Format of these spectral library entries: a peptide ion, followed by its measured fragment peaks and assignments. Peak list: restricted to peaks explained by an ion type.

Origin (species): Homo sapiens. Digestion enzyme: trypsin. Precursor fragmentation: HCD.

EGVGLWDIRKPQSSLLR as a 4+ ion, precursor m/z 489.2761
143.117[20] (int. GL-CO)
159.091[21] (imm W)
169.060[11] (b2-H2O+)
171.112[5] (int. GL)
175.118[8] (y1+)
187.071[4] (b2+)
268.128[17] (b3-H2O+)
302.113[4] (int. WD)
325.150[16] (b4-H2O+)
399.917[42] (y10+++)
438.261[9] (y11+++)
500.286[64] (y12+++)
500.620[70] (y12+++ M+1)
537.981[24] (y13+++)
542.833[6] (y9++)
556.988[84] (y14+++)
557.322[100] (y14+++ M+1)
575.350[12] (y5+)
590.010[4] (y15+++)
590.345[8] (y15+++ M+1)
590.861[4] (y10-NH3++)
599.374[38] (y10++)
648.369[6] (y11-NH3++)
656.886[40] (y11++)
741.414[5] (y12-NH3++)
749.925[40] (y12++)
750.426[41] (y12++ M+1)
800.460[5] (y7+)
834.978[5] (y14++)
835.475[6] (y14++ M+1)
Confidence: confident

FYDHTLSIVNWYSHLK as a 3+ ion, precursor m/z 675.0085
110.072[40] (imm H)
120.081[100] (imm F)
129.102[28] (y1-H2O+)
130.086[17] (y1-NH3+)
136.076[55] (imm Y)
147.113[19] (y1+)
159.092[40] (imm W)
225.099[16] (int. SH)
251.150[14] (int. HL)
260.197[10] (y2+)
283.145[10] (a2+)
338.182[11] (int. SHL)
388.160[13] (int. YSH)
397.258[12] (y3+)
484.287[18] (y4+)
647.356[20] (y5+)
664.266[14] (b5+)
777.361[10] (b6+)
833.430[15] (y6+)
846.379[31] (b7-H2O+)
864.394[18] (b7+)
947.475[14] (y7+)
959.464[12] (b8-H2O+)
Confidence: confident

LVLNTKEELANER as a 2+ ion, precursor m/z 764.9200
102.056[18] (imm E)
175.119[52] (y1+)
185.165[94] (a2+)
213.160[82] (b2+)
216.098[17] (int. NT)
228.135[26] (int. LN)
230.151[17] (int. TK)
244.093[11] (int. NE)
489.243[25] (y4+)
494.756[15] (y8++)
658.844[18] (y11++)
731.369[50] (y6+)
842.403[14] (y7-H2O+)
860.412[100] (y7+)
988.508[50] (y8+)
1089.556[42] (y9+)
1186.577[16] (y10-NH3+)
1203.593[42] (y10+)
1316.691[28] (y11+)
Confidence: confident

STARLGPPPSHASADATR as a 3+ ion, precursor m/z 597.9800
110.072[39] (imm H)
175.119[14] (y1+)
342.197[36] (b7++)
347.206[27] (y3+)
381.720[9] (b8-H2O++)
390.723[52] (b8++)
414.703[41] (y8++)
542.287[14] (b11-H2O++)
551.297[16] (b11++)
551.800[17] (b11++ M+1)
586.329[52] (b6+)
586.814[37] (b12++)
591.972[40] (parent-H2O+++)
603.804[13] (y12++)
620.303[73] (y6+)
683.388[11] (b7+)
691.341[100] (y7+)
828.406[28] (y8+)
915.434[12] (y9+)
946.513[28] (b10-H2O+)
964.525[46] (b10+)
1012.486[57] (y10+)
Confidence: confident